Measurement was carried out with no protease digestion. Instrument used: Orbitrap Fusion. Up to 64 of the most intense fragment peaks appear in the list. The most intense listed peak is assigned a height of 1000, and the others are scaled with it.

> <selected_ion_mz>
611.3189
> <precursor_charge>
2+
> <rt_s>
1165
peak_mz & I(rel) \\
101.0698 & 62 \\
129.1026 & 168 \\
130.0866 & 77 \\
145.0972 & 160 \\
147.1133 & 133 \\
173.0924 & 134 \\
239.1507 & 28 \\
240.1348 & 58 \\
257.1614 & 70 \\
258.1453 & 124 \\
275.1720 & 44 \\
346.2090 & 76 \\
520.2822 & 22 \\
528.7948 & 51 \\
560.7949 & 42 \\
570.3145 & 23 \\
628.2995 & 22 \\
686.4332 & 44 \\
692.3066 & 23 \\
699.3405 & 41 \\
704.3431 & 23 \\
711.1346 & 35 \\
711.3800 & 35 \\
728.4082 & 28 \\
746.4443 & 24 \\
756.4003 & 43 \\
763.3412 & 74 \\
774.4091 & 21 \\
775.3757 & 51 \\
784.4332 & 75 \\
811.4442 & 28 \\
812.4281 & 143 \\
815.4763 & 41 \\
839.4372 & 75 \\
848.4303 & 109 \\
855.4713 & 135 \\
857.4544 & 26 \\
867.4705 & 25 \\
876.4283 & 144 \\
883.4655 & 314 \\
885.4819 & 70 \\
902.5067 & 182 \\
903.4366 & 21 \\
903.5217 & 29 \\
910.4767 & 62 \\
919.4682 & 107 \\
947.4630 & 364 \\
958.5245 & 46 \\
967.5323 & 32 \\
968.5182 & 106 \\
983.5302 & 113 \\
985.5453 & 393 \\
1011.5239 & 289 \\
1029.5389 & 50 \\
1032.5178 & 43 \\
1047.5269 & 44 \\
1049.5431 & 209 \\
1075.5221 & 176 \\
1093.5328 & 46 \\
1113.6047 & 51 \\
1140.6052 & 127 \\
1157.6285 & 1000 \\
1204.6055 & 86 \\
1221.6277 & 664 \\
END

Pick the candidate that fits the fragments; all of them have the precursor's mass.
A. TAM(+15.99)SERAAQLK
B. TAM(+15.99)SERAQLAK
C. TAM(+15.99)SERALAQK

Answer: C, TAM(+15.99)SERALAQK. Matched b and y fragment ions: 10 for A, 10 for B and 14 for C.

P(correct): 0.99
Peak assignments: 101.0698 is Q immonium, 129.1026 is y1-H2O, 130.0866 is y1-NH3, 145.0972 is a2, 147.1133 is y1, 173.0924 is b2, 257.1614 is y2-H2O, 258.1453 is y2-NH3, 275.1720 is y2, 346.2090 is y3, 528.7948 is y10-CH4SO++, 560.7949 is y10++, 686.4332 is y6, 692.3066 is b6, 699.3405 is b7-CH4SO, 763.3412 is b7, 812.4281 is b8-CH4SO, 815.4763 is y7, 848.4303 is a8, 876.4283 is b8, 883.4655 is b9-CH4SO, 885.4819 is y8-NH3, 902.5067 is y8, 919.4682 is a9, 947.4630 is b9, 985.5453 is y9-CH4SO, 1011.5239 is b10-CH4SO, 1032.5178 is y9-NH3, 1047.5269 is a10, 1049.5431 is y9, 1075.5221 is b10, 1221.6277 is p